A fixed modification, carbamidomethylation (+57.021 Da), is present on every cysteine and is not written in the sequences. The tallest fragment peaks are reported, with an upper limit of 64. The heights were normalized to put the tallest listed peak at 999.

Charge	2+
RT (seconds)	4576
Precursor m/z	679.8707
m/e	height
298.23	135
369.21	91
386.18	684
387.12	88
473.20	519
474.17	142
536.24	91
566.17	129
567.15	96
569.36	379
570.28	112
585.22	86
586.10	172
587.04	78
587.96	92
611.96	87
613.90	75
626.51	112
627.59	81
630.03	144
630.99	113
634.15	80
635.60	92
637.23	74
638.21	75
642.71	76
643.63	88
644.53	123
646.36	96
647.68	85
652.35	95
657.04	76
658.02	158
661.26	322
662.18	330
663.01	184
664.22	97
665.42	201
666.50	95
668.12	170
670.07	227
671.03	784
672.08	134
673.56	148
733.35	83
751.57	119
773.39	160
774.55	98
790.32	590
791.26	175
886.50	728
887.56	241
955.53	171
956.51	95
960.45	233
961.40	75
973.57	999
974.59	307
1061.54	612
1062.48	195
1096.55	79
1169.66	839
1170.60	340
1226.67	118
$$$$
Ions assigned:
386.18	y4
473.20	y5 +S
733.35	y7 +M(ox)L
790.32	y8 +G
960.45	y10 +GL
1061.54	y11 +T
298.23	b3 +VVV
569.36	b6 +TGL
626.51	b7 +G
773.39	b8 +M(ox)
886.50	b9 +L
973.57	b10 +S
1169.66	b12 +PV
1226.67	b13 +G
955.53	b10-H2O
671.03	precursor-H2O++
387.12	y4 M+1
474.17	y5 M+1
570.28	b6 M+1
774.55	b8 M+1
791.26	y8 M+1
887.56	b9 M+1
956.51	b10-H2O M+1
961.40	y10 M+1
974.59	b10 M+1
1062.48	y11 M+1
1170.60	b12 M+1
Possible peptides: {"VVVTGLGM(ox)LSPVGN": "99%"}
Molecular formula: C59H103N15O19S | Matched intensity: 66% | Cleavages seen: 9 of 13 | Species: Escherichia coli | Precursor neutral mass: 1357.727 Da | Cleavage: one end was not made by the enzyme

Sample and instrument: The sample was obtained from Escherichia coli. Conditions of this sample: method: C18 nanoLC, Orbitrap Fusion Lumos, positive mode, DDA CID. Enzymatic digestion was performed using trypsin. Peptide fragmentation: CID. Fragment tolerance: 0.5 m/z.